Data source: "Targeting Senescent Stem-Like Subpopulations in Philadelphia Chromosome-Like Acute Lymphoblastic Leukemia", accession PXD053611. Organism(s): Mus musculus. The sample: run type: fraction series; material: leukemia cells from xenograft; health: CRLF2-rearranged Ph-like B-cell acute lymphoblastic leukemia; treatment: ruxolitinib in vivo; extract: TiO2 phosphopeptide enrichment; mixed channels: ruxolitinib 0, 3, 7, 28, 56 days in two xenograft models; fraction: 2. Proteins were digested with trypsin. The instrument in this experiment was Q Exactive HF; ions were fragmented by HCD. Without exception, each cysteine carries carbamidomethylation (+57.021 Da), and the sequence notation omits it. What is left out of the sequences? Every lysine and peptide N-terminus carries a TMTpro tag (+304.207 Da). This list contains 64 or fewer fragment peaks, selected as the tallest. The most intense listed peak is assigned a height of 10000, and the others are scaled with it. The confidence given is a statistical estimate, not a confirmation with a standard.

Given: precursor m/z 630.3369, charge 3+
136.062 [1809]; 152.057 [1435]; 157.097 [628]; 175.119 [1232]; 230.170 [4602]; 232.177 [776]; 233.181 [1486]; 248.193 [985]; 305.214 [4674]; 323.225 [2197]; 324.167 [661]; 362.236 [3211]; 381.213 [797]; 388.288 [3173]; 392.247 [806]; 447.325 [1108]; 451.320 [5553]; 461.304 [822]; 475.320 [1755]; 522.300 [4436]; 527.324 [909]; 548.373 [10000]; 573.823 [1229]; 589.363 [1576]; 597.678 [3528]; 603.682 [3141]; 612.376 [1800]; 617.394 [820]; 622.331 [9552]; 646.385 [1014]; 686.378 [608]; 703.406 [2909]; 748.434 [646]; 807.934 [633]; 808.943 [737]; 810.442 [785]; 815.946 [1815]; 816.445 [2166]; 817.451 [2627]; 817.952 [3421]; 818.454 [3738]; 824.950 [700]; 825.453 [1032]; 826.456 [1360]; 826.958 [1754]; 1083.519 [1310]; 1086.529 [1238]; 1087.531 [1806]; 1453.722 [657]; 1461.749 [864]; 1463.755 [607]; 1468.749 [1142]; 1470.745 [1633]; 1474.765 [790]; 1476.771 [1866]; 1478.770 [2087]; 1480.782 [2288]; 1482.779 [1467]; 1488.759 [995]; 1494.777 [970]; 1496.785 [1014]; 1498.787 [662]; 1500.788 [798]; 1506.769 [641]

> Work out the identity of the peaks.
451.320 y1 +K | 548.373 y2 +P | 362.236 b1 +G | 475.320 b2 +I | 589.363 b3 +N | 646.385 b4 +G | 703.406 b5 +G | 522.300 b8++ +PSR | 617.394 y3-H3PO4 | 748.434 y4-H3PO4 | 686.378 b5-NH3 | 622.331 b10-H3PO4++ | 447.325 a2 | 597.678 precursor-H3PO4+++ | 305.214 tag ion

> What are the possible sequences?
GINGGPSRMS[+79.9663]PK
Chance of being right: 99%

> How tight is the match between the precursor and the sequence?
The m/z should be 630.3368 in theory, so the error is +0.1 ppm.

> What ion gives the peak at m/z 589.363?
m/z 589.363 is assigned as b3, that is, the first 3 residues (GIN), charge 1+.